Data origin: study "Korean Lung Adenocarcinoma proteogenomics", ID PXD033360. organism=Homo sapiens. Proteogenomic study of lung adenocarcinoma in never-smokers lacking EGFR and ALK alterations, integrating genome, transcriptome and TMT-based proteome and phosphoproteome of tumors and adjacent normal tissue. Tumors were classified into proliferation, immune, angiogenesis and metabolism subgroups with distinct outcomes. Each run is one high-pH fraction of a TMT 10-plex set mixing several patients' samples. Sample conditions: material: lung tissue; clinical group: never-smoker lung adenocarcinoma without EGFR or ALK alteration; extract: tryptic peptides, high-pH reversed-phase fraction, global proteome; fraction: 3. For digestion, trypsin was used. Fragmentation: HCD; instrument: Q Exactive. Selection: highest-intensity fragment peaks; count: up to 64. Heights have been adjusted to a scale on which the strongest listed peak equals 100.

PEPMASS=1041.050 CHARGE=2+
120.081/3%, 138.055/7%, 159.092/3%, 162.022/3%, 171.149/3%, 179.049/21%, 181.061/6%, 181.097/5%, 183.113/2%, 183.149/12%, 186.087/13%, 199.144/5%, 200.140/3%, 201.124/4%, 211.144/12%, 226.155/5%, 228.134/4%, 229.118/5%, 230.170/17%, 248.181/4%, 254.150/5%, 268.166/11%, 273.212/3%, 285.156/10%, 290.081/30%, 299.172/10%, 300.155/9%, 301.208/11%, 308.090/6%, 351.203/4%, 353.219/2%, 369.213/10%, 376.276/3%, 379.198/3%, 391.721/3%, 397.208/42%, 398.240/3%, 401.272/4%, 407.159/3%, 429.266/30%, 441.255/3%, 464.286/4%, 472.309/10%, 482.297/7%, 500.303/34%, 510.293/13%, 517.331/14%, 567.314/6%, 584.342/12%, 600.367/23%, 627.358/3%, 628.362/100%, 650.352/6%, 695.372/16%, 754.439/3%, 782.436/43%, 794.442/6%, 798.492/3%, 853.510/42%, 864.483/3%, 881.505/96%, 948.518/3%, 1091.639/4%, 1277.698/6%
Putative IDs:
* [TMT6plex]-AQAQPGVPLGELGQVVEC[Carbamidomethyl] (confidence 0.99)
Molecular formula: C87[13C]4H150N23[15N]O29S | Theoretical neutral mass: 2080.0826 Da | Intensity explained: 85% | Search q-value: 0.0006 | Neutral mass: 2080.085 Da
Marked peaks: int VV-CO 171.149 | y1 179.049 | int PL-CO 183.149 | int GQ 186.087 | int VV 199.144 | int QV-CO 200.140 | int VE-CO 201.124 | int PL 211.144 | int QV 228.134 | int VE 229.118 | whole tag 230.170 | int PGV 254.150 | int PLG 268.166 | a1 273.212 | int GQV 285.156 | y2-H2O 290.081 | int LGQ 299.172 | int LGE 300.155 | b1 301.208 | y2 308.090 | int PGVP 351.203 | int PLGE 397.208 | int LGQV 398.240 | a2 401.272 | y3 407.159 | b2 429.266 | int PGVPL 464.286 | a3 472.309 | b3-H2O 482.297 | b3 500.303 | int PLGEL 510.293 | int PLGELG 567.314 | a4 600.367 | b4 628.362 | a6 754.439 | b6 782.436 | a7 853.510 | b7-NH3 864.483 | b7 881.505 | b9 1091.639 | b11 1277.698